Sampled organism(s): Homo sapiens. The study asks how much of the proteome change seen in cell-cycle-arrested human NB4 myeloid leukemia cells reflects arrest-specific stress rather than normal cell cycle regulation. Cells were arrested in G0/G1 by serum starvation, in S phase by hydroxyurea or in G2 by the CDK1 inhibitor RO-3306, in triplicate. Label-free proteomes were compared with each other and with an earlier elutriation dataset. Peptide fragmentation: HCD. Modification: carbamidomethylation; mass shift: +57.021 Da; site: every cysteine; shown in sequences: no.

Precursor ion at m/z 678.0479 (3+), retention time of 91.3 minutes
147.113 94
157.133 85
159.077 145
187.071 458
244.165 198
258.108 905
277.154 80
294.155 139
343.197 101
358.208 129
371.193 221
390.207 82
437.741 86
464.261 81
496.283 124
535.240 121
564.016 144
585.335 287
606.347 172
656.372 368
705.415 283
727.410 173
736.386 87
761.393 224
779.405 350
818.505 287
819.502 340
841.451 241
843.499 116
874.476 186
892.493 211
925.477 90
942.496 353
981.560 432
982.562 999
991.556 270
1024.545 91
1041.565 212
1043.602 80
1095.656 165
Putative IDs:
#1 [+43.0058]-HLLGVDTLVVTNAAGGLNPK (high)
Modified residues: carbamylation on the N-terminus
Calculated monoisotopic mass: 2031.1113 Da
Precursor mass error: +5.2 ppm
Explained intensity: 43%
Bonds covered: 13 of 19
Source protein: Purine nucleoside phosphorylase (PNP, P00491)
Location: 104-123
Taxon: Homo sapiens
Order not fixed by the main ion series: H1-L2, L3-G4, V5-T7, G15-L17
Annotation: 147.113: y1 | 244.165: y2 | 294.155: b2 | 358.208: y3 | 390.207: b7(2+) | 437.741: b8-H2O(2+) | 464.261: b4 | 496.283: b9(2+) | 585.335: y6 | 656.372: y7 | 727.410: y8 | 761.393: b7-H2O | 779.405: b7 | 841.451: y9 | 874.476: b8-H2O | 892.493: b8 | 925.477: y10-NH3 | 942.496: y10 | 991.556: b9 | 1024.545: y11-NH3 | 1041.565: y11